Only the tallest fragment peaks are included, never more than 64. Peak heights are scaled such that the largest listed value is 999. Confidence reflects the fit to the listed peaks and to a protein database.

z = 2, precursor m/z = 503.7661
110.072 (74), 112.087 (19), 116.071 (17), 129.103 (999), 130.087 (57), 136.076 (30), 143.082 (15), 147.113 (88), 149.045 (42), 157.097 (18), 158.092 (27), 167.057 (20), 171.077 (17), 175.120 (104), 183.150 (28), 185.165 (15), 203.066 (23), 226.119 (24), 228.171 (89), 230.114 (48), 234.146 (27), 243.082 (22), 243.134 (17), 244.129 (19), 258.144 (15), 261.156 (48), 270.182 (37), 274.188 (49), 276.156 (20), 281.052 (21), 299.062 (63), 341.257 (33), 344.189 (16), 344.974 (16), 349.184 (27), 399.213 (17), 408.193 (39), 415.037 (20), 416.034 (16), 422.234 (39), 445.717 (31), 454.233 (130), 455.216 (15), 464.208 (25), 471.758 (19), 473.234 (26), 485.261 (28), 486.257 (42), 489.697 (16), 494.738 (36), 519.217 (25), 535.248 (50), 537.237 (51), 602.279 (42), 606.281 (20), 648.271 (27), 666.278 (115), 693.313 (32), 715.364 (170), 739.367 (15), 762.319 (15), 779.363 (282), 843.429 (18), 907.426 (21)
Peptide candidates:
  VKIEEM[+15.9949]NK - 99%
Monoisotopic mass: 1005.5165 Da
Mass error: +1.2 ppm
Bonds covered: 7 of 7
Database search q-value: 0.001
Protein match: V-type proton ATPase subunit G (692985, Q2F5J4)
Location: 79-86
Protein's organism: Bombyx mori
Order not fixed by the main ion series: none
Fragment assignments: 129.103 y1-H2O | 130.087 y1-NH3 | 147.113 y1 | 228.171 b2 | 244.129 y2-NH3 | 261.156 y2 | 341.257 b3 | 408.193 y3 | 422.234 y7-CH4SO++ | 445.717 y7-NH3++ | 454.233 y7++ | 473.234 y4-CH4SO | 519.217 int(IEEM[+15.9949]) | 537.237 y4 | 602.279 y5-CH4SO | 648.271 y5-H2O | 666.278 y5 | 715.364 y6-CH4SO | 779.363 y6

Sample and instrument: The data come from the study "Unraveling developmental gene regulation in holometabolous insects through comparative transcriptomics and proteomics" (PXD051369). The sample was obtained from Bombyx mori. Conditions of this sample: material: whole animal; time: pupa, day 3 post-pupation; stage: pupa. The proteins had been digested by trypsin. The instrument was Orbitrap Exploris 480, and the fragmentation method was HCD.